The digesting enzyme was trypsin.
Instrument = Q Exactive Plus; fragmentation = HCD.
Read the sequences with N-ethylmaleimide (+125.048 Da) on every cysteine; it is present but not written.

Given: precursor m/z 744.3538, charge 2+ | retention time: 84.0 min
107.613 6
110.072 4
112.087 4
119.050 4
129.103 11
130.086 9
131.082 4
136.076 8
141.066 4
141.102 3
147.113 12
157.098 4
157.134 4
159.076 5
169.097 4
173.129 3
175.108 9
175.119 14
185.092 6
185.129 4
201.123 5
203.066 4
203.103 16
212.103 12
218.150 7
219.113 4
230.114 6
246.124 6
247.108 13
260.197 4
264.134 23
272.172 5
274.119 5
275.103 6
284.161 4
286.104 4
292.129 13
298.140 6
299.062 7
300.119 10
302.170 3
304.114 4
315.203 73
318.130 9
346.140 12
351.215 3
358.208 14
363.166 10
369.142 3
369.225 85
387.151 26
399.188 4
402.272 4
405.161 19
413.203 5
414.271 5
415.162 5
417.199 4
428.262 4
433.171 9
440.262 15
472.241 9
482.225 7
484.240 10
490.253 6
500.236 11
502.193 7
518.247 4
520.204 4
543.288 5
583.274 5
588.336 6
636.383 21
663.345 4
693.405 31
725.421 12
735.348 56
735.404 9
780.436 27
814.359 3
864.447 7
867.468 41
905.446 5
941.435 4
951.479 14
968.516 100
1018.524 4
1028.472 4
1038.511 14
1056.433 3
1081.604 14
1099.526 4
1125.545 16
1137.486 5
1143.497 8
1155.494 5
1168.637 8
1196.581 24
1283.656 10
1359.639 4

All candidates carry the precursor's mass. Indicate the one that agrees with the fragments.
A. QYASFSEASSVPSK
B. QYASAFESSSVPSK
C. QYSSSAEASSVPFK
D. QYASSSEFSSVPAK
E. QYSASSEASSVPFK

Option D: QYASSSEFSSVPAK.

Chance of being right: 99%
Fragment assignments:
- 129.10: y1-H2O
- 130.09: y1-NH3
- 136.08: imm. Y
- 147.11: y1
- 201.12: y2-NH3
- 218.15: y2
- 264.13: a2
- 274.12: b2-H2O
- 275.10: b2-NH3
- 284.16: internal SVP
- 286.10: internal SSE-H2O
- 292.13: b2
- 304.11: internal SSE
- 315.20: y3
- 346.14: b3-NH3
- 363.17: b3
- 414.27: y4
- 433.17: b4-NH3
- 520.20: b5-NH3
- 588.34: y6
- 735.35: p-H2O(2+)
- 735.40: y7
- 864.45: y8
- 951.48: y9
- 1038.51: y10
- 1056.43: b10-H2O
- 1125.55: y11
- 1155.49: b11-H2O
- 1196.58: y12
- 1359.64: y13